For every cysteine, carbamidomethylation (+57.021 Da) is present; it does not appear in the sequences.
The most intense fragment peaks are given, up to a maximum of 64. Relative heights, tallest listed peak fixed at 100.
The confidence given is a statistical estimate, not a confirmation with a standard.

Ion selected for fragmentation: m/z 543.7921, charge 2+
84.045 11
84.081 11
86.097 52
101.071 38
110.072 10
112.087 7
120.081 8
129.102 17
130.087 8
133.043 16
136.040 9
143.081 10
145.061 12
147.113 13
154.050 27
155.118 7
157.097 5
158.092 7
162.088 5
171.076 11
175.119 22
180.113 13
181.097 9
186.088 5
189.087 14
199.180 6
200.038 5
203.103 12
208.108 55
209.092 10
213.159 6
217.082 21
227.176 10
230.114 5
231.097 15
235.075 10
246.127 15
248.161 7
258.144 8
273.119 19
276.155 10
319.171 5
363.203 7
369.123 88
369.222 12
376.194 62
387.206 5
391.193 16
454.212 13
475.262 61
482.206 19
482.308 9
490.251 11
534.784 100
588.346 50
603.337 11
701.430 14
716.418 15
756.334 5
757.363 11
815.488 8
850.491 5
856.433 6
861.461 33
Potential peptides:
#1 QPCLLVGSGR, 0.99
PTMs: only the fixed ones
Formula: C45H79N15O14S
Cleavages seen: 7 of 9
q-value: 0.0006
Species: Homo sapiens
Specificity: one end was not made by the enzyme
Residues the ladder does not order: Q1-P2, S8-G9
Fragment annotation: y_1 at 175.119; y_3 at 319.171; y_4 at 376.194; y_5 at 475.262; y_6 at 588.346; y_7 at 701.430; y_8 at 861.461; y_1-NH3 at 158.092; b_2-H2O at 208.108; b_2-NH3 at 209.092; b_3-NH3 at 369.123; b_4-NH3 at 482.206; a_1 at 101.071; prec-H2O++ at 534.784; VG-CO internal at 129.102; GS internal at 145.061; VG internal at 157.097; LL-CO internal at 199.180; LV internal at 213.159; LL internal at 227.176; CLL internal at 387.206; immonium Q-NH3 at 84.045; immonium L/I at 86.097; immonium R-NH3 at 112.087; immonium C(cam) at 133.043

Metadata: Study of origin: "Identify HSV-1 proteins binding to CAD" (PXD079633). Sample source (organism): Homo sapiens. Recorded for this sample: strain: HEK293T; material: cell lysate; genotype: overexpression of Flag-tagged CAD; treatment: HSV-1 infection. Digestion of the proteins employed trypsin. The fragmentation method was HCD, and the measurements were made on Q Exactive.